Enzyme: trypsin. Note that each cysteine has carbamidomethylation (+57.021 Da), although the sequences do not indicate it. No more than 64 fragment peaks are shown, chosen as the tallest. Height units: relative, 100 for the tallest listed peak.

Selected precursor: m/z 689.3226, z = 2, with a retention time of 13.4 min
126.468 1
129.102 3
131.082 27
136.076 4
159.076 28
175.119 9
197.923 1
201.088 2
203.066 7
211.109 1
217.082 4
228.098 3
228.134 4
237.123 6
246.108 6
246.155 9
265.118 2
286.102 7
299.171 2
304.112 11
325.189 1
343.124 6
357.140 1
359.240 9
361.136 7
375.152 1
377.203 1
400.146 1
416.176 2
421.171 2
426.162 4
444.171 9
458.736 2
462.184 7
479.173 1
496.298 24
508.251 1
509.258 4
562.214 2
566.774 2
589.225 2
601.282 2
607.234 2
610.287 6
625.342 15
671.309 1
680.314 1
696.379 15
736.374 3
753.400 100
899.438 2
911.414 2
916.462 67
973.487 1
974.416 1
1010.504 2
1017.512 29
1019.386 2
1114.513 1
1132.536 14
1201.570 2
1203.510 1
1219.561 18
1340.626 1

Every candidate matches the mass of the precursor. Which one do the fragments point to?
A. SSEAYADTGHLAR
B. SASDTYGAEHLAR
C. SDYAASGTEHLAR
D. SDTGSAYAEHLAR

The answer is B.

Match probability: 99%
Peak labels:
| m/z | ion |
|---|---|
| 131.082 | a2 |
| 136.076 | imm. Y |
| 159.076 | b2 |
| 175.119 | y1 |
| 201.088 | int AE |
| 203.066 | int SD |
| 217.082 | int DT |
| 228.098 | b3-H2O |
| 237.123 | int TY-CO |
| 246.108 | b3 |
| 246.155 | y2 |
| 265.118 | int TY |
| 286.102 | int SDT-H2O |
| 304.112 | int SDT |
| 343.124 | b4-H2O |
| 359.240 | y3 |
| 361.136 | b4 |
| 375.152 | int ASDT |
| 377.203 | y7 2+ |
| 421.171 | int YGAE |
| 444.171 | b5-H2O |
| 458.736 | y8 2+ |
| 462.184 | b5 |
| 496.298 | y4 |
| 509.258 | y9 2+ |
| 566.774 | y10 2+ |
| 601.282 | y11-H2O 2+ |
| 607.234 | b6-H2O |
| 610.287 | y11 2+ |
| 625.342 | y5 |
| 680.314 | precursor-H2O 2+ |
| 696.379 | y6 |
| 736.374 | y7-NH3 |
| 753.400 | y7 |
| 899.438 | y8-NH3 |
| 916.462 | y8 |
| 1017.512 | y9 |
| 1132.536 | y10 |
| 1201.570 | y11-H2O |
| 1219.561 | y11 |